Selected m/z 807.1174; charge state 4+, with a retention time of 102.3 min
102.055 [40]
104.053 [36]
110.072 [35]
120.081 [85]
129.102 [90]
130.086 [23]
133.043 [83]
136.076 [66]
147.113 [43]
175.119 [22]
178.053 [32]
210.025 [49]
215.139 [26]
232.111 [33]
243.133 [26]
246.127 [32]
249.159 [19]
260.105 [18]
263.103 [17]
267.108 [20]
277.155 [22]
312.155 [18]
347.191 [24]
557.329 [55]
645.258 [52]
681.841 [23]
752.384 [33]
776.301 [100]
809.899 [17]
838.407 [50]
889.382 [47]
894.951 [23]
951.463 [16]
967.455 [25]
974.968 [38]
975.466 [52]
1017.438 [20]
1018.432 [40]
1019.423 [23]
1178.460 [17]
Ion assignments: {"y1+": 147.113, "y3+": 347.191, "y5+": 557.329, "y13++": 752.384, "y14++": 809.899, "y15++": 838.407, "y16++": 894.951, "y17++": 974.968, "b2+": 267.108, "b6+": 645.258, "b7+": 776.301, "b8+": 889.382, "b9+": 1018.432, "b10+": 1178.460, "y1-H2O+": 129.102, "y1-NH3+": 130.086, "int LE-CO": 215.139, "int C(+57.02)V-CO": 232.111, "int LE": 243.133, "int C(+57.02)V": 260.105, "immonium E": 102.055, "immonium M": 104.053, "immonium H": 110.072, "immonium C(cam)": 133.043, "immonium Y": 136.076, "y17++ isotope": 975.466}
Putative peptide: HETGGYMLEC(+57.02)VC(+57.02)LGN(+0.98)GKGEWTC(+57.02)KPIAEK
Confidence in the match: very high, 99%
PTMs: carbamidomethylation on C10, carbamidomethylation on C12, deamidation on N15 and carbamidomethylation on C22
Theoretical neutral mass: 3224.4399 Da
Error: +0.2 ppm
Cleavages seen: 14 of 27
Source protein: Fibronectin (FN1, P02751)
Location: 158-185
Residues the ladder does not order: H1-E2, T3-Y6, G16-K23, P24-I25, A26-E27

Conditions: The sample material stems from Homo sapiens. Ion dissociation was performed by HCD.